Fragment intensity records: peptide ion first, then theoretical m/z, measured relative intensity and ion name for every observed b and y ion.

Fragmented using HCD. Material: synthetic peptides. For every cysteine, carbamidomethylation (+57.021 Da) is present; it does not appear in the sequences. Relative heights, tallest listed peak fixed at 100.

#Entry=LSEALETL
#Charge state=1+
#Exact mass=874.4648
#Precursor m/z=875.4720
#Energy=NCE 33
132.10 : 8 (y1)
201.12 : 27 (b2)
233.15 : 22 (y2)
330.17 : 33 (b3)
362.19 : 3 (y3)
401.20 : 100 (b4)
475.28 : 2 (y4)
514.29 : 17 (b5)
643.33 : 7 (b6)
744.38 : 5 (b7)

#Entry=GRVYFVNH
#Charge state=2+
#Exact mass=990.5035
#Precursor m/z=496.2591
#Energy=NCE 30
156.08 : 100 (y1)
214.13 : 5 (b2)
270.12 : 31 (y2)
312.17 : 1 (b5++)
313.20 : 2 (b3)
361.70 : 1 (b6++)
369.19 : 6 (y3)
476.26 : 6 (b4)
516.26 : 3 (y4)
623.33 : 28 (b5)
679.32 : 3 (y5)
722.40 : 36 (b6)
778.39 : 3 (y6)
836.44 : 91 (b7)

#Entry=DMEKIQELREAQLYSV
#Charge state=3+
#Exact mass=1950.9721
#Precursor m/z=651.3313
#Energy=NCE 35
118.09 : 41 (y1)
205.12 : 100 (y2)
247.07 : 21 (b2)
368.18 : 5 (y3)
373.18 : 1 (b6++)
376.12 : 17 (b3)
504.21 : 5 (b4)
539.80 : 1 (y9++)
572.29 : 5 (b9++)
604.32 : 3 (y10++)
617.30 : 18 (b5)
636.82 : 8 (b10++)
672.33 : 25 (b11++)
736.36 : 70 (b12++)
745.35 : 6 (b6)
792.91 : 17 (b13++)
874.44 : 4 (b14++)
987.48 : 2 (b8)
1343.66 : 3 (b11)

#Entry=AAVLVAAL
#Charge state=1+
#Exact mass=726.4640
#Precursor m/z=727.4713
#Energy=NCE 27
203.14 : 4 (y2)
242.15 : 29 (b3)
274.18 : 4 (y3)
355.23 : 86 (b4)
373.24 : 16 (y4)
454.30 : 100 (b5)
486.33 : 14 (y5)
525.34 : 96 (b6)
596.38 : 90 (b7)

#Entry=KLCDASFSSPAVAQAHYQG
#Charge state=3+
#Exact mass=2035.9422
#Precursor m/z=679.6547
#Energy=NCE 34
242.19 : 11 (b2)
367.16 : 17 (y3)
402.22 : 9 (b3)
455.21 : 8 (b8++)
504.22 : 66 (y4)
517.24 : 18 (b4)
521.26 : 36 (y10++)
564.78 : 8 (y11++)
575.26 : 40 (y5)
582.77 : 8 (b11++)
588.28 : 27 (b5)
675.31 : 85 (b6)
703.32 : 25 (y6)
774.35 : 100 (y7)
822.38 : 33 (b7)
873.42 : 61 (y8)
909.41 : 21 (b8)
944.46 : 39 (y9)
996.45 : 48 (b9)
1041.51 : 46 (y10)
1128.54 : 14 (y11)
1164.54 : 27 (b11)

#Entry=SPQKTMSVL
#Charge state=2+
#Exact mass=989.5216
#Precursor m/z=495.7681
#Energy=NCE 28
132.10 : 89 (y1)
185.09 : 20 (b2)
231.17 : 29 (y2)
313.15 : 5 (b3)
318.20 : 3 (y3)
337.17 : 3 (b6++)
380.69 : 18 (b7++)
403.73 : 3 (y7++)
430.22 : 12 (b8++)
441.25 : 11 (b4)
452.25 : 76 (y8++)
542.29 : 10 (b5)
673.33 : 16 (b6)
678.39 : 21 (y6)
760.37 : 100 (b7)
806.44 : 24 (y7)
859.43 : 72 (b8)
903.50 : 2 (y8)

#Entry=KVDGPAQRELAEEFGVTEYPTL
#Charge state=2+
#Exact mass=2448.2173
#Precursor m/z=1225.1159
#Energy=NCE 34
132.10 : 2 (y1)
228.17 : 3 (b2)
233.15 : 22 (y2)
330.20 : 100 (y3)
343.20 : 23 (b3)
400.22 : 2 (b4)
493.27 : 26 (y4)
583.32 : 2 (b11++)
647.84 : 4 (b12++)
696.37 : 1 (b7)
712.36 : 7 (b13++)
723.36 : 1 (y6)
785.90 : 6 (b14++)
814.41 : 13 (b15++)
852.47 : 2 (b8)
863.94 : 11 (b16++)
914.47 : 5 (b17++)
978.99 : 7 (b18++)
981.51 : 3 (b9)
1060.52 : 3 (b19++)
1094.60 : 3 (b10)
1165.63 : 3 (b11)
1294.68 : 3 (b12)
1423.72 : 2 (b13)